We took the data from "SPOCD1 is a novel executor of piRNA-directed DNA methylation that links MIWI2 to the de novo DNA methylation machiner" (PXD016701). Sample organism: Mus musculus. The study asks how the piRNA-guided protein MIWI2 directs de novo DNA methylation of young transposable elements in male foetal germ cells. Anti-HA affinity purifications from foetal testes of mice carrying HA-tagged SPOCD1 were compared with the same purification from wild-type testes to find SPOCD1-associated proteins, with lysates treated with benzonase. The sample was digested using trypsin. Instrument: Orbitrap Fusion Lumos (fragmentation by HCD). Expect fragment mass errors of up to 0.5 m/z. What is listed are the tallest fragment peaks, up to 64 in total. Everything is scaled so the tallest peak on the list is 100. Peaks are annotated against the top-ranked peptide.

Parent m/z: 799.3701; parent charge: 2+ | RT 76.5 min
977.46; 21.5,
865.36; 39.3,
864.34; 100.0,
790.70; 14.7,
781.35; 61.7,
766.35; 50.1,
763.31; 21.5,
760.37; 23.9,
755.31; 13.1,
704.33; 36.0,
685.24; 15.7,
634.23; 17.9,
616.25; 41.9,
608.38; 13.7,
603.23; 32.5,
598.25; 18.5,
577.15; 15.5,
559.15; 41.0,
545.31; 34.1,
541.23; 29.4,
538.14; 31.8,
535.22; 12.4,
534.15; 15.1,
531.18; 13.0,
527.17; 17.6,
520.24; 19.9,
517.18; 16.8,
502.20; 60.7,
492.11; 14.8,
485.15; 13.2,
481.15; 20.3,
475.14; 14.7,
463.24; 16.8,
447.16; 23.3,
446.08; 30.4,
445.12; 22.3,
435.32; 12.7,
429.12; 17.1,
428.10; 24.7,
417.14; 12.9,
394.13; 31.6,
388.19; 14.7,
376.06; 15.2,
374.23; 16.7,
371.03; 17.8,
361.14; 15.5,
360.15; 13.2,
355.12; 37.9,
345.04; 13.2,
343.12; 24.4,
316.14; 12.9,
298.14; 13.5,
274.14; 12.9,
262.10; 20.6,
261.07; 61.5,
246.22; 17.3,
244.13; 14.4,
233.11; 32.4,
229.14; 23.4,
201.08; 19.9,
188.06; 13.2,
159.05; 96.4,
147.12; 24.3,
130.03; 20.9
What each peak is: 147.12 y1 | 246.22 y2 | 374.23 y3 | 502.20 y4 | 603.23 y5 | 704.33 y6 | 864.34 y7 | 977.46 y8 | 261.07 b2 | 447.16 b3 | 534.15 b4 | 130.03 y1-NH3 | 229.14 y2-NH3 | 233.11 a2 | 159.05 imm. W | 865.36 y7 isotope
Proposed sequence: MEWSSIC[Carbamidomethyl]TTQQVK
Est. probability: 0.99
Lower-ranked matches: none
Modifications: carbamidomethylation on C7; Monoisotopic mass: 1596.7276 Da; Error: -1.2 ppm; Intensity explained: 38%; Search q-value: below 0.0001; Protein's organism: Mus musculus; Measured neutral mass: 1596.726 Da; Residues the ladder does not order: M1-E2